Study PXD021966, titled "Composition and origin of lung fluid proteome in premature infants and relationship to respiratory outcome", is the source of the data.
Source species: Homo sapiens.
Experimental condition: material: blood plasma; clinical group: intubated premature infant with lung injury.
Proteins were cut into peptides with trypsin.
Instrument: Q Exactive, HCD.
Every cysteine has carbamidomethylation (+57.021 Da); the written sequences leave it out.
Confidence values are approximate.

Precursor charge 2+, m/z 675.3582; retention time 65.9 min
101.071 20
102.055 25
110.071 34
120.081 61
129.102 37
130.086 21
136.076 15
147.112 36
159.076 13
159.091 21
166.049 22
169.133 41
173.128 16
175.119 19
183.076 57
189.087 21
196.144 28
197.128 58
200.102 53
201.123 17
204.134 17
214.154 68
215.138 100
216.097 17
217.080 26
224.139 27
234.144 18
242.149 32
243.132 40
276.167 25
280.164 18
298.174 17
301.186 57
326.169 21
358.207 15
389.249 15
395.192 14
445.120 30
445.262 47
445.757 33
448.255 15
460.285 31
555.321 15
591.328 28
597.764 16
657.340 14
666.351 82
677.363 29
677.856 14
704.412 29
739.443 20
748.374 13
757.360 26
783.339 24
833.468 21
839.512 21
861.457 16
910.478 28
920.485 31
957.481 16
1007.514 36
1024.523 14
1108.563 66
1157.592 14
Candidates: {"QLTSSELMAITR": "near certain"}
Modifications: none | Molecular formula: C56H100N16O20S | Calculated mass: 1348.7021 Da | Error: -0.2 ppm | Share of listed intensity explained: 30% | Bonds covered: 9 of 11 | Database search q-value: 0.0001 | From protein: Alpha-fetoprotein (AFP, P02771) | Residues: 441-452 | Species: Homo sapiens | Neutral mass: 1348.702 Da | Residues whose order the peaks leave open: Q1-L2, S5-E6
Peak labels: 175.119 -> y1 | 276.167 -> y2 | 389.249 -> y3 | 460.285 -> y4 | 591.328 -> y5 | 704.412 -> y6 | 920.485 -> y8 | 1007.514 -> y9 | 1108.563 -> y10 | 242.149 -> b2 | 224.139 -> b2-H2O | 326.169 -> b3-NH3 | 1157.592 -> b11-H2O | 101.071 -> a1 | 214.154 -> a2 | 666.351 -> precursor-H2O++ | 102.055 -> imm(E)